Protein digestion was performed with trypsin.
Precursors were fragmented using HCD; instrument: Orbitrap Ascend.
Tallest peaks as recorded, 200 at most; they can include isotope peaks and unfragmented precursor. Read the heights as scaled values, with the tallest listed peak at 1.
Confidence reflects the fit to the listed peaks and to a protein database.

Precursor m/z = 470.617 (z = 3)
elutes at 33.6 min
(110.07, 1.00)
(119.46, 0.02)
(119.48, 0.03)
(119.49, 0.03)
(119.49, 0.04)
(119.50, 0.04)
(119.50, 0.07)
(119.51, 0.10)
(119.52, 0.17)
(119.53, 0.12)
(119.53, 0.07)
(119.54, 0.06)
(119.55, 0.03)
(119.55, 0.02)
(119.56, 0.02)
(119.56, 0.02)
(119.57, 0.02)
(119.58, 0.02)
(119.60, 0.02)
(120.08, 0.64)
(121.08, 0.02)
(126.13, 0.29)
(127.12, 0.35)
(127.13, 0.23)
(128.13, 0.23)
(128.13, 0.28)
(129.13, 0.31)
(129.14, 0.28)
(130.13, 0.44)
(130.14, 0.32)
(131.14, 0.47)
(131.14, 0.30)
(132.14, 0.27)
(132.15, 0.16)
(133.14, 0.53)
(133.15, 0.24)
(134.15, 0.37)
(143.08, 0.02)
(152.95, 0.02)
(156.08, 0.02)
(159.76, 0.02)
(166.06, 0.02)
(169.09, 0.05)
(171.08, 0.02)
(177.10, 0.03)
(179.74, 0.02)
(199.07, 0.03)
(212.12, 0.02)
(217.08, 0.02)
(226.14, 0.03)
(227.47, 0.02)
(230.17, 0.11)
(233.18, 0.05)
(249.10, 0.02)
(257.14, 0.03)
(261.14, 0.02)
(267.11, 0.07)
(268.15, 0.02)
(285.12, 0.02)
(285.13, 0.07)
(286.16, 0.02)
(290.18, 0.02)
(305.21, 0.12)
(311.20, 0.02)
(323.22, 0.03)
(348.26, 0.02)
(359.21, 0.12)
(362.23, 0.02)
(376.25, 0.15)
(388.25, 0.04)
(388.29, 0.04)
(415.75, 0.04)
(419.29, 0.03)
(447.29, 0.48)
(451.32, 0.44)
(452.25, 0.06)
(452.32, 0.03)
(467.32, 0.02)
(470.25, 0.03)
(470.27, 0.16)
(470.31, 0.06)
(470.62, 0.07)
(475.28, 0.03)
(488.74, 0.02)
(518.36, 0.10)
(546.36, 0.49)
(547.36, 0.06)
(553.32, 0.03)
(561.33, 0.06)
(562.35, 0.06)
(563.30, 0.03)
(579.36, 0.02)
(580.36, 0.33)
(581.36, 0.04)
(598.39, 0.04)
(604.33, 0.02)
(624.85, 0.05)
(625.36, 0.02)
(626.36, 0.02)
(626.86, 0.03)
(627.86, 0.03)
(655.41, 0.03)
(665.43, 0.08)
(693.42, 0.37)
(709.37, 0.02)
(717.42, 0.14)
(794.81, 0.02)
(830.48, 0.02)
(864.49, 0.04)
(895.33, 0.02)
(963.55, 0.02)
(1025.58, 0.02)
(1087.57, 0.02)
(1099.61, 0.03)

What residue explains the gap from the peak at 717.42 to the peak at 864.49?
A residue mass of 147.07, that of phenylalanine (F), matches the observed gap of 147.07.

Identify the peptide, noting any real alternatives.
[+304.2071]-AAVFHEK[+304.2071]
Confidence: very strong, 99%

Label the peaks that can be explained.
110.07 Imm-H, 120.08 Imm-F, 133.14 tag reporter, 546.36 b3, 447.29 b2, 131.14 tag reporter, 451.32 y1, 130.13 tag reporter, 693.42 b4, 134.15 tag reporter, 127.12 tag reporter, 580.36 y2, 130.14 tag reporter, 129.13 tag reporter, 131.14 tag reporter, 126.13 tag reporter, 129.14 tag reporter, 128.13 tag reporter, 132.14 tag reporter, 133.15 tag reporter, 127.13 tag reporter, 128.13 tag reporter, 132.15 tag reporter, 376.25 b1, 717.42 y3, 305.21 intact tag, 359.21 y3²⁺, 518.36 a3, 665.43 a4, 267.11 int(HE), 470.62 precursor³⁺, 285.13 int(FH), 562.35 y2-H2O, 547.36 b3 isotope, 581.36 y2 isotope, 415.75 b5²⁺, 864.49 y4, 452.32 y1 isotope, 419.29 a2, 257.14 int(FH-CO), 249.10 int(HE-H2O), 348.26 a1, 830.48 b5, 963.55 y5, 121.08 Imm-F isotope